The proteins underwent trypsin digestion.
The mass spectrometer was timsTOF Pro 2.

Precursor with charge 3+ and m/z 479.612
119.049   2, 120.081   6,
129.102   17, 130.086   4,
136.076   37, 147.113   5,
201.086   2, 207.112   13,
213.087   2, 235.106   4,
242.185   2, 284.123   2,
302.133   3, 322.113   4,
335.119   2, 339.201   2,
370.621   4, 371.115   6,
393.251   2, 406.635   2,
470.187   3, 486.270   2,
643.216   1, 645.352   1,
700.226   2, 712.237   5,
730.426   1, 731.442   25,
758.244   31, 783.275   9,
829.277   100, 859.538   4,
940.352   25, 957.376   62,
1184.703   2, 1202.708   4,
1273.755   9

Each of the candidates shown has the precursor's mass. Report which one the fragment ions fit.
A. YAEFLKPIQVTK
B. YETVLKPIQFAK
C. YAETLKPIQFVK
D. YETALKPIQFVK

YAETLKPIQFVK, option C.

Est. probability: 0.90
Fragment assignments: {"imm. F": 120.08, "y1-H2O": 129.10, "y1-NH3": 130.09, "imm. Y": 136.08, "y1": 147.11, "a2": 207.11, "b2": 235.11, "internal-AET-H2O": 284.12, "internal-AET": 302.13, "internal-PIQ": 339.20, "y3": 393.25, "internal-PIQF": 486.27, "y6": 731.44, "y7": 859.54, "y10-H2O": 1184.70, "y10": 1202.71, "y11": 1273.76}